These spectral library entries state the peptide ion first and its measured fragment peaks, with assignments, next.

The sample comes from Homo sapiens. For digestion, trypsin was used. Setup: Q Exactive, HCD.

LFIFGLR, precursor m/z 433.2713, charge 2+
125.218 2
127.086 3
129.102 4
130.065 2
136.075 6
139.073 2
143.117 4
149.023 5
158.092 14 y1-NH3
159.116 2
175.119 27 y1
208.953 30
210.950 31
212.948 2
233.165 100 a2
261.160 38 b2
263.138 3
271.176 3 y2-NH3
318.182 4 internal IFG
320.920 5
322.913 2
328.197 5 y3-NH3
345.224 21 y3
363.023 4
415.039 3
475.266 9 y4-NH3
478.200 2
492.293 70 y4
574.826 5
577.323 13
605.381 100 y5
702.336 4
752.444 36 y6
Confidence in the match: confident